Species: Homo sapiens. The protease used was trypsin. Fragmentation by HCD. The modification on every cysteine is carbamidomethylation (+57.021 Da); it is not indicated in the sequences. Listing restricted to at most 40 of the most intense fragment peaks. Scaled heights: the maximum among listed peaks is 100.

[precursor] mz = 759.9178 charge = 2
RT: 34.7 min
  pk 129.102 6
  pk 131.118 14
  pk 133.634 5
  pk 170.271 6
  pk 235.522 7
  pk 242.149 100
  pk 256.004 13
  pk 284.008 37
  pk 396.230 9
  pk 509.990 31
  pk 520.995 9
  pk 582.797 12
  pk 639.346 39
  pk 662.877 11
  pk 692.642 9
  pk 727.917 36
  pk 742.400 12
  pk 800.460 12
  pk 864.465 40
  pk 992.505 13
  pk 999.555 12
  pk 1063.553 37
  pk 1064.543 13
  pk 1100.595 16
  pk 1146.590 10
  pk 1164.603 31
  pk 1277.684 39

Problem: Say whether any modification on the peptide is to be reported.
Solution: Yes, this peptide carries oxidation on M11.

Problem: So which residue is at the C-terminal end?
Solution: Lysine, symbol K.

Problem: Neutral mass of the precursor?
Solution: Using (m/z − 1.00728) × 2, the mass is 1517.821 Da.

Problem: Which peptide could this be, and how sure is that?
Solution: LQLTAQSQVQM(+15.99)KK
ID confidence: very strong
Runners-up: n/a

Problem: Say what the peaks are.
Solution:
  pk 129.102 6 [y1-18]
  pk 131.118 14 [?]
  pk 133.634 5 [?]
  pk 170.271 6 [?]
  pk 235.522 7 [?]
  pk 242.149 100 [b2]
  pk 256.004 13 [?]
  pk 284.008 37 [?]
  pk 396.230 9 [?]
  pk 509.990 31 [?]
  pk 520.995 9 [?]
  pk 582.797 12 [y10^2]
  pk 639.346 39 [y11^2]
  pk 662.877 11 [?]
  pk 692.642 9 [?]
  pk 727.917 36 [p-64^2]
  pk 742.400 12 [b7]
  pk 800.460 12 [y7-64]
  pk 864.465 40 [y7]
  pk 992.505 13 [y8]
  pk 999.555 12 [y9-64]
  pk 1063.553 37 [y9]
  pk 1064.543 13 [?]
  pk 1100.595 16 [y10-64]
  pk 1146.590 10 [y10-18]
  pk 1164.603 31 [y10]
  pk 1277.684 39 [y11]